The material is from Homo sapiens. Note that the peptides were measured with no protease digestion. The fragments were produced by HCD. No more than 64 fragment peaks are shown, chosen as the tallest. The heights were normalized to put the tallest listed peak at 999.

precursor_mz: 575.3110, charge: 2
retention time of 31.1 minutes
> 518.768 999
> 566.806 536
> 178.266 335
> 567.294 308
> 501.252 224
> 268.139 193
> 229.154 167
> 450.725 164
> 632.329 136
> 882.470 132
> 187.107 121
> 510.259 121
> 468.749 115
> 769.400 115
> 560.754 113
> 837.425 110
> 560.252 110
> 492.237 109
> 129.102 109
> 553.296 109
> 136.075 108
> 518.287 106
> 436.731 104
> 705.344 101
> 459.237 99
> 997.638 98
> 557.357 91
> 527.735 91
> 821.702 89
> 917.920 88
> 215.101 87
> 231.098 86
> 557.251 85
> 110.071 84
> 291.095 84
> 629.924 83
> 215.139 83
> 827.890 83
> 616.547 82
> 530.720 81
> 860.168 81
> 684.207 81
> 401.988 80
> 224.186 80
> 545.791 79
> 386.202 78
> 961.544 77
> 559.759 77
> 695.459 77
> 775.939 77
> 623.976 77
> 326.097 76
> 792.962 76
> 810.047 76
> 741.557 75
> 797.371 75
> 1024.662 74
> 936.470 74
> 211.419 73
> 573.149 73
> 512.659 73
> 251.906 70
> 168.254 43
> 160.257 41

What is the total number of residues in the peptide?
It has 9 residues.

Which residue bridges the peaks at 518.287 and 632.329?
The observed gap, 114.042, agrees with the residue mass of asparagine (N), 114.043.

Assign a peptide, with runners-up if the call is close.
[-17.0265]-QRIHNRETL
P(correct): 98%
Lower-ranked matches: none found

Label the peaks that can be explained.
110.071 (Imm-H), 215.139 (y_2-H2O), 268.139 (b_2), 386.202 (b_6-NH3++), 450.725 (b_7-NH3++), 459.237 (b_7++), 501.252 (b_4-NH3), 518.287 (b_4), 566.806 (prec-NH3++), 632.329 (b_5), 769.400 (y_6), 882.470 (y_7)

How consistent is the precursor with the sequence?
Error +2.1 ppm vs. calculated m/z 575.3098.

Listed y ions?
y6 and y7.